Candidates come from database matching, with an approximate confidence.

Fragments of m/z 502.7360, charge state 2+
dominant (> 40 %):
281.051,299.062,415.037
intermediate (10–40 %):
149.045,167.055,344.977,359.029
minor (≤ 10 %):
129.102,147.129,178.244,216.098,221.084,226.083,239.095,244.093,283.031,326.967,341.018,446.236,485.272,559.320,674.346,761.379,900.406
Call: NESDISSPR [90%]
Elemental formula: C39H65N13O18
Mass error: +0.4 ppm
Bonds covered: 4 of 8
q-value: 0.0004
Precursor neutral mass: 1003.457 Da
Fragment ions: y(4) = 446.236, y(5) = 559.320, y(6) = 674.346, y(7) = 761.379, b(2) = 244.093, b(2)-H2O = 226.083, a(2) = 216.098

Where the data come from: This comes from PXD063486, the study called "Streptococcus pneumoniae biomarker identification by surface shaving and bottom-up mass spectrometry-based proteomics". organism=Streptococcus pneumoniae. Sample conditions: strain: CCUG 17113; material: intact cells (surface-shaved peptides); medium: Columbia agar with 5% horse blood; time: 18 h (stationary phase); extract: trypsin surface shaving; method: Orbitrap Fusion Lumos, DDA. Cleaved with trypsin.